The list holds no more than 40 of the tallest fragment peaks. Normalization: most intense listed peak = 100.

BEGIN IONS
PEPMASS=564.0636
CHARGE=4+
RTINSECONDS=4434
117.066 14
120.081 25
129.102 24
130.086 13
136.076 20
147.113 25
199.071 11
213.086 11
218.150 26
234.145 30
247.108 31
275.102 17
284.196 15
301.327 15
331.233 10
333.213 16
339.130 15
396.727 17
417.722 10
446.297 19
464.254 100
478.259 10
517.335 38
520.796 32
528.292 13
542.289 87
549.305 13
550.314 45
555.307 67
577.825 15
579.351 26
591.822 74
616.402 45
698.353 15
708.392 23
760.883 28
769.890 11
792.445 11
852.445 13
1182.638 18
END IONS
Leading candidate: RLNTVAHYQVPDGSVVALVSK 99%
Modified residues: none | Formula: C100H165N29O30 | Monoisotopic mass: 2252.2277 Da | Explained intensity: 49% | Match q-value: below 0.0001 | Taxon: Mus musculus | Precursor neutral mass: 2252.225 Da | Order not fixed by the main ion series: R1-H7, P11-S14
Fragment annotation: y1-18 = 129.102, y1-17 = 130.086, Imm-Y = 136.076, y1 = 147.113, PD internal = 213.086, y2 = 234.145, VAL internal = 284.196, y3 = 333.213, b7^2 = 396.727, y4 = 446.297, b8^2 = 478.259, y5 = 517.335, b9^2 = 542.289, b10^2 = 591.822, y6 = 616.402, b14-18^2 = 760.883, b14^2 = 769.890, b7 = 792.445, b10 = 1182.638

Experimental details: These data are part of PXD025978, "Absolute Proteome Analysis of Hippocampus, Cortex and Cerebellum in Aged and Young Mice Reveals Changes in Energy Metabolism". The sample is from Mus musculus. Recorded for this sample: strain: C57BL/10J; extract: SDS lysate, MED FASP LysC and trypsin digest. Peptides were produced with trypsin as the protease. Recorded with HCD fragmentation (instrument: Q Exactive HF).